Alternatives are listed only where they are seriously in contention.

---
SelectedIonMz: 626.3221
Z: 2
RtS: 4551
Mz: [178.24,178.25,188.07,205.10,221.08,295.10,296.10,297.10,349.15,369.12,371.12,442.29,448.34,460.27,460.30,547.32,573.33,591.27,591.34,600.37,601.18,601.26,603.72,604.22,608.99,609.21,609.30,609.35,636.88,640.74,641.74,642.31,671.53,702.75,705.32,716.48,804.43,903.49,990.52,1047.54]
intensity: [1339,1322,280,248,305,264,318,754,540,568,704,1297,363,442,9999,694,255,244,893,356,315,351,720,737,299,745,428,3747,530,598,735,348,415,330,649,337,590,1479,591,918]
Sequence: KTLGFNLESGW 90%
Modified residues: none
Molecular formula: C58H86N14O17
Monoisotopic mass: 1250.6295 Da
Error: +0.1 ppm
Observed mass: 1250.630 Da
Stretches of unproven order: K1-F5, L7-E8
Assigned peaks:
y1: 205.10
y3: 349.15
b5: 547.32
y5: 591.27
y6: 705.32
b8: 903.49
b9: 990.52
b10: 1047.54

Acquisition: Taxonomy: Homo sapiens. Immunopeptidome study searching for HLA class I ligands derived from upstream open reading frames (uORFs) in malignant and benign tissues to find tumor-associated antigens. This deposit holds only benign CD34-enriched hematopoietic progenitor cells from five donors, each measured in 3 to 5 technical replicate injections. Recorded for this sample: material: CD34-enriched hematopoietic progenitor cells from mobilized blood; clinical group: benign (no hematological malignancy); extract: HLA class I peptides (W6/32 immunoaffinity); method: nano-LC-MS/MS, Orbitrap Fusion Lumos, CID, positive. No protease was used to prepare these peptides. Note that fragmentation was by CID.